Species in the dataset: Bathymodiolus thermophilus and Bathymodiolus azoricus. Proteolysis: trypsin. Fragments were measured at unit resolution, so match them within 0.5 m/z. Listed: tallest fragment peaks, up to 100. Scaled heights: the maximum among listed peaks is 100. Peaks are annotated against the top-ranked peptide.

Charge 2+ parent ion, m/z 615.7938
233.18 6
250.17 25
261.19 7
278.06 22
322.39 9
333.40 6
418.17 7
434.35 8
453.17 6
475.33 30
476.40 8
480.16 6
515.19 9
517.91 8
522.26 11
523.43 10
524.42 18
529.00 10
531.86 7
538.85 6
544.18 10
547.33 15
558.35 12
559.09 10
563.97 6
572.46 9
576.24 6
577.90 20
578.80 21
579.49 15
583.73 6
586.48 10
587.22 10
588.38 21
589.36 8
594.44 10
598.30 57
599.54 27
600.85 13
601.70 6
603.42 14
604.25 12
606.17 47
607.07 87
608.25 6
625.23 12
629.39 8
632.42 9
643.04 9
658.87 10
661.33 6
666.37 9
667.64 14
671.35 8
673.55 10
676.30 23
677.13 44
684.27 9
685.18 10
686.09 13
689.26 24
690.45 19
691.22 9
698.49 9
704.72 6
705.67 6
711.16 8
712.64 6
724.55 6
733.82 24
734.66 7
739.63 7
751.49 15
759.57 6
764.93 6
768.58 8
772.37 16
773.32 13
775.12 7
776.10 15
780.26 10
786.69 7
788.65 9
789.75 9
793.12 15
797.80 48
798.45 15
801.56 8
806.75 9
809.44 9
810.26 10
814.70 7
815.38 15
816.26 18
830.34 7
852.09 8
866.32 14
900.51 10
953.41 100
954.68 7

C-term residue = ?
Lysine (K).

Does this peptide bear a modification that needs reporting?
Negative.

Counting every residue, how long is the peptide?
Peptide length = 10 residues.

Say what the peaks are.
y3 +TWK (434.35), y4 +L (547.33), y6 +GF (751.49), y7 +D (866.32), y8 +S (953.41), b2 +NY (278.06), b4 +SD (480.16), b6 +GF (684.27), b2-NH3 (261.19), b7-NH3 (780.26), a2 (250.17), precursor-H2O 2+ (607.07)

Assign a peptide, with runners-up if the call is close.
NYSDGFLTWK
Assignment confidence: very strong

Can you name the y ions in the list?
y3, y4, y6, y7 and y8.

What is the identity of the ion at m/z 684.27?
m/z 684.27, ion b6, the first 6 residues (NYSDGF), charge 1+.

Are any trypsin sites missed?
Missed cleavages: none.